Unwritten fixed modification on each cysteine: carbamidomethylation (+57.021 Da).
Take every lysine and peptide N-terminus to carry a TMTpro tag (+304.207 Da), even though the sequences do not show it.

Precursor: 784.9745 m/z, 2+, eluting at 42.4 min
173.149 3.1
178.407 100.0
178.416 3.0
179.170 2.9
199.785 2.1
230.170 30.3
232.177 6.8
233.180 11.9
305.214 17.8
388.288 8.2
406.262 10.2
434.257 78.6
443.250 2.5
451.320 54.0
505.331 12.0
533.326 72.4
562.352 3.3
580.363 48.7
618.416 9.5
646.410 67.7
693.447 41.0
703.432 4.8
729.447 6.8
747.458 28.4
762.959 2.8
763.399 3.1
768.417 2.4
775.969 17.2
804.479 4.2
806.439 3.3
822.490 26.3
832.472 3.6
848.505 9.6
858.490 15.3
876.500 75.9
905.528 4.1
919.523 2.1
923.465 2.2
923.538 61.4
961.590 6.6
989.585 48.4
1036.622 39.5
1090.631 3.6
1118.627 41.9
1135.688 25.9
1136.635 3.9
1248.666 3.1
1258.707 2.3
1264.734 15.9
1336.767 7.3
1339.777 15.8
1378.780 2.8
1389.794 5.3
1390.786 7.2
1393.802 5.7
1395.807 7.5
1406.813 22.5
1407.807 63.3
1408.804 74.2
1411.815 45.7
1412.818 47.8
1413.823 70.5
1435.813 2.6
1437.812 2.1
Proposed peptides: {"EVITEIEK": "70%", "EVLTELEK": "30%"}
The sequence fits with Ile and with Leu.
Neutral mass: 1567.934 Da
Identified fragments for the first candidate: {"305.214": "cleaved tag", "406.262": "a1", "434.257": "b1", "443.250": "int VITE", "451.320": "y1", "505.331": "a2", "533.326": "b2", "562.352": "y2-H2O", "580.363": "y2", "618.416": "a3", "646.410": "b3", "693.447": "y3", "729.447": "b4-H2O", "747.458": "b4", "775.969": "prec-H2O++", "804.479": "y4-H2O", "822.490": "y4", "848.505": "a5", "858.490": "b5-H2O", "876.500": "b5", "905.528": "y5-H2O", "923.538": "y5", "961.590": "a6", "989.585": "b6", "1036.622": "y6", "1090.631": "a7", "1118.627": "b7", "1135.688": "y7"}

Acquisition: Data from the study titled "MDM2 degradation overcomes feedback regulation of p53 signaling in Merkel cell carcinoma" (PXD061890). Sample origin: Homo sapiens. Enzyme used for proteolysis: trypsin. Note that the data were acquired on Orbitrap Fusion Lumos with HCD fragmentation.